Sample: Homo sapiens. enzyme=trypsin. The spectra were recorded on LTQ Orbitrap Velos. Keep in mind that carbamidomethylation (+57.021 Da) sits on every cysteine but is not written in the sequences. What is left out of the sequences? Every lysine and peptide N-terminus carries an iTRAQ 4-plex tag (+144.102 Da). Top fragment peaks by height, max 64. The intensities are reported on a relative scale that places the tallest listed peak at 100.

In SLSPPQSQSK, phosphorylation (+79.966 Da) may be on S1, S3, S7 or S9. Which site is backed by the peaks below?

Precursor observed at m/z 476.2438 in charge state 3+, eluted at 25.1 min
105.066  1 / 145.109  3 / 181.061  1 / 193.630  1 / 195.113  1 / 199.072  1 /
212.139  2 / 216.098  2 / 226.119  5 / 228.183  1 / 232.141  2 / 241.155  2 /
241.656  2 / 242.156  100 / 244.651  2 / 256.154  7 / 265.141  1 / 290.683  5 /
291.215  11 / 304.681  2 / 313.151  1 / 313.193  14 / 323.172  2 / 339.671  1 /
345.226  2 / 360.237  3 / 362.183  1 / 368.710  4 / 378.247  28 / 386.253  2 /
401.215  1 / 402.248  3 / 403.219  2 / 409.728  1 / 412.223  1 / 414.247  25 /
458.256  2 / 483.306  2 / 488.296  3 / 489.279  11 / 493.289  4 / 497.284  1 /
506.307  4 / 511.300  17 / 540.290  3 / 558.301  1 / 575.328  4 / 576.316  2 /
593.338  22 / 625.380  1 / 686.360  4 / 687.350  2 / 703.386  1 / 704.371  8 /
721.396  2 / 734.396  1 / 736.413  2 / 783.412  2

The assignment to S3 agrees with b1 at 232.141 and b2 at 345.226, while the assignment to S1 does not. Judged by y7²⁺ at 458.256, y4 at 593.338 and y5 at 721.396, the fit is to S3 and not to S7. S3, not S9, is consistent with y2 at 378.247, y3 at 506.307 and y4 at 593.338. The modification lies on S3, hence SLS[Phospho]PPQSQSK.

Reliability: almost certain, 99%
Identified fragments: 291.215 (y1); 378.247 (y2); 506.307 (y3); 593.338 (y4); 721.396 (y5); 409.728 (y6²⁺); 458.256 (y7²⁺); 232.141 (b1); 345.226 (b2); 360.237 (y2-H2O); 488.296 (y3-H2O); 489.279 (y3-NH3); 244.651 (y3-H2O²⁺); 575.328 (y4-H2O); 576.316 (y4-NH3); 703.386 (y5-H2O); 704.371 (y5-NH3); 401.215 (y6-NH3²⁺); 414.247 (b3-H3PO4); 511.300 (b4-H3PO4); 736.413 (b6-H3PO4); 195.113 (int PP); 216.098 (int QS); 226.119 (int PQ); 313.151 (int PQS); 323.172 (int PPQ); 145.109 (whole tag)